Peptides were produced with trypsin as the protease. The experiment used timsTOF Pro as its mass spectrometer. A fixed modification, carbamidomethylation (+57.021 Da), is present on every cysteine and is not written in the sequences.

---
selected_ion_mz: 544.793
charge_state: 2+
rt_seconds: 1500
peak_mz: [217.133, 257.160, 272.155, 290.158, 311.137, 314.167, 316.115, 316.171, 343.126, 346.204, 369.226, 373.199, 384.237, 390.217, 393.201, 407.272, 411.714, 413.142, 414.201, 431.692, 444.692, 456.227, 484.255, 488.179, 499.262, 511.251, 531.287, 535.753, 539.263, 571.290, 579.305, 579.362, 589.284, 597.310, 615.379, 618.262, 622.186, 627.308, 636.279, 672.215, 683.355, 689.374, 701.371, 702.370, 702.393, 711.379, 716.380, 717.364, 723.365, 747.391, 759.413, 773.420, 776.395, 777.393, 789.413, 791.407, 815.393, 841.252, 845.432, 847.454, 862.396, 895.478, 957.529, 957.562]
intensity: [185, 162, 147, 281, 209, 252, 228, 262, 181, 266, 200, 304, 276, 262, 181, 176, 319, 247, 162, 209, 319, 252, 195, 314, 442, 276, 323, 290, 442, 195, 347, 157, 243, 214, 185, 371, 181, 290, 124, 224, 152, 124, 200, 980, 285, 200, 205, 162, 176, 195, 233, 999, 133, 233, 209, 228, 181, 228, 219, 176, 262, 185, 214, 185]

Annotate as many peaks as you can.
y3 +AQK: 346.204
y5 +NE: 589.284
y6 +L: 702.370
y7 +A: 773.420
y9 +AI: 957.529
b3 +MAI: 316.171
y2-H2O: 257.160
y5-H2O: 571.290
b6-NH3: 597.310

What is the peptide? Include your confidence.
{"MAIALNEAQK": 0.99}